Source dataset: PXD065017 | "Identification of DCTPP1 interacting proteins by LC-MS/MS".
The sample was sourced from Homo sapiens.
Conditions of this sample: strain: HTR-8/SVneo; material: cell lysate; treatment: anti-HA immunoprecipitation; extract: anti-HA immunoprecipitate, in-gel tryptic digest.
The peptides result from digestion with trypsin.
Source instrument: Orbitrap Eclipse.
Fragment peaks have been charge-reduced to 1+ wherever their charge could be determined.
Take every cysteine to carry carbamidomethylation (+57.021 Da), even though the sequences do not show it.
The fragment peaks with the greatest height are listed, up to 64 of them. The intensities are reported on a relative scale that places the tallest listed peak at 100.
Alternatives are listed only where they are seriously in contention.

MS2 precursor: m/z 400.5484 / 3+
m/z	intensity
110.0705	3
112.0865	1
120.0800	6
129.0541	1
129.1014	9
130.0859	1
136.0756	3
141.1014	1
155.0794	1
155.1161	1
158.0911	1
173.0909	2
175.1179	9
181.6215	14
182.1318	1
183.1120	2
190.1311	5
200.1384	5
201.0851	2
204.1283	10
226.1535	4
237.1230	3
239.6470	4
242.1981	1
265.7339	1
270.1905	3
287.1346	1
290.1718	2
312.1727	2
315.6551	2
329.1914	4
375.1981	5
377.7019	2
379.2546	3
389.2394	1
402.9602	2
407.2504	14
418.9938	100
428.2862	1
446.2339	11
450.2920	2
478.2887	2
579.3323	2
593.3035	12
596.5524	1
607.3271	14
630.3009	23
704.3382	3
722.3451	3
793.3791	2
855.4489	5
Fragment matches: 407.25: b3; 607.33: b5; 593.30: y5; 446.23: y4; 204.13: b3++; 175.12: y1; 120.08: F immonium; 375.20: y3; 239.65: b4++; 110.07: H immonium; 722.35: y6; 270.19: b2; 704.34: y6-H2O; 379.25: a3; 377.70: b6++; 793.38: y7; 478.29: b4; 579.33: a5; 450.29: a4; 389.24: b3-H2O; 158.09: y1-NH3; 287.13: y2-NH3; 242.20: a2; 112.09: R-NH3 immonium
Peptide matches:
#1 RLHAEFAAER (0.99)
Calculated monoisotopic mass: 1198.6207 Da | Mass error: +2.2 ppm | Intensity explained: 37% | Source protein: dCTP pyrophosphatase 1 (DCTPP1, Q9H773) | Organism: Homo sapiens | Precursor neutral mass: 1198.623 Da